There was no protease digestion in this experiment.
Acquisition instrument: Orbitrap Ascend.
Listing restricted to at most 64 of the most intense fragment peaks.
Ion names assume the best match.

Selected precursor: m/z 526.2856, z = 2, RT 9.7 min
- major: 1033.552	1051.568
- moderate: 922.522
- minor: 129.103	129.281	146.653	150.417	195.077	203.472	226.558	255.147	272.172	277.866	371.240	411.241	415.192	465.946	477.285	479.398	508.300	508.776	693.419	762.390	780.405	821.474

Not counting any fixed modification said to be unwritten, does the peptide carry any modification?
None.

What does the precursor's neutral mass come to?
Applying (m/z − 1.00728) × 2 yields 1050.557 Da.

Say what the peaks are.
255.147 (y2-NH3+), 272.172 (y2+), 371.240 (y3+), 411.241 (y8++), 508.300 (y4+), 693.419 (y6+), 762.390 (b8-H2O+), 780.405 (b8+), 821.474 (y8+), 922.522 (y9+), 1051.568 (parent+)

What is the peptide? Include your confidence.
ETGAGKHVPR [0.99]

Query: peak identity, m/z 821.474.
m/z 821.474 = y8+; the last 8 residues (GAGKHVPR), charge 1+.

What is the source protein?
Tubulin alpha-1A chain (TUBA1A, Q71U36), residues 55 to 64; the same sequence is also encoded elsewhere (other genes: 5).

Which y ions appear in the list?
y2, y3, y4, y6, y8 and y9.

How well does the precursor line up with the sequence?
m/z calculated: 526.2858. Resulting error: -0.4 ppm.